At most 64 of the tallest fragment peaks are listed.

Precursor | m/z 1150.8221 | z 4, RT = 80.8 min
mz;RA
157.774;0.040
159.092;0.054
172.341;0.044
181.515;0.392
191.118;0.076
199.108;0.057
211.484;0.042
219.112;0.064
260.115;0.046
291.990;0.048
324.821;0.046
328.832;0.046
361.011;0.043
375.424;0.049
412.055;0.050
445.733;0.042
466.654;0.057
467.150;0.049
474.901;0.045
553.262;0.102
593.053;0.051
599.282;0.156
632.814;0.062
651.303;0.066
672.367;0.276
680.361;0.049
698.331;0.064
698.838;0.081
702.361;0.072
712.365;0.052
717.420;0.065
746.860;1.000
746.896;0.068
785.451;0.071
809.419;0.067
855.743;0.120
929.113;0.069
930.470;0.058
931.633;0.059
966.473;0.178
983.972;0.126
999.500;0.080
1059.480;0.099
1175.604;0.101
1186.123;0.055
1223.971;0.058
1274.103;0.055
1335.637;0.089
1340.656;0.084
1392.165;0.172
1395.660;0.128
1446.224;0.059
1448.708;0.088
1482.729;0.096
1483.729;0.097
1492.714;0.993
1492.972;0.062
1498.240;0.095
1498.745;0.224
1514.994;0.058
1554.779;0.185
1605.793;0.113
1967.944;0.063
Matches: {"AFPTWVDLPPDKDPPSNEKYEDLAGLVLPPETQMFLDTWK": "90%"}
Elemental formula: C214H315N47O64S; Monoisotopic mass: 4599.2560 Da; Precursor mass error: +0.7 ppm; Intensity explained: 56%; Backbone bonds with an ion: 10 of 39; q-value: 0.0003; Species: Chlamydomonas reinhardtii; Precursor neutral mass: 4599.259 Da
Fragment annotation: 159.092 [Imm-W], 191.118 [a2], 199.108 [int(PT)], 219.112 [b2], 553.262 [int(PPDKD)], 599.282 [int(PTWVD)], 698.331 [y11^2], 698.838 [y11^2 isotope], 702.361 [b6], 712.365 [int(PTWVDL)], 746.860 [y12^2], 809.419 [y6], 930.470 [b8], 1392.165 [b25^2], 1395.660 [y11], 1448.708 [b26^2], 1482.729 [b13], 1483.729 [b13 isotope], 1492.714 [y12], 1498.240 [b27^2], 1498.745 [b27^2 isotope], 1554.779 [b28^2], 1605.793 [y13]

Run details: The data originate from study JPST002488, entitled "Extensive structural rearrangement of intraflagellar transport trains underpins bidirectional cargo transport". The sample originates from Chlamydomonas reinhardtii. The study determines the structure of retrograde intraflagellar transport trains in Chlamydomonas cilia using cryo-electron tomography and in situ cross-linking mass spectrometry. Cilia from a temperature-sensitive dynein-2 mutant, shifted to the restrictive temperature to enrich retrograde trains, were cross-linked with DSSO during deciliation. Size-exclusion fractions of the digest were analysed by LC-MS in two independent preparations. Conditions of this sample: strain: CC-4422 (dhc1b-3, mt+); genotype: dhc1b-3 temperature-sensitive dynein-2 heavy chain mutant; material: cilia; treatment: 34 °C for 10 hours, in situ DSSO cross-linking; medium: Tris-acetate-phosphate (TAP); extract: DSSO cross-linked peptides, size exclusion chromatography fraction; fraction: SEC B2. Digestion: trypsin. Acquisition was done on Orbitrap Eclipse.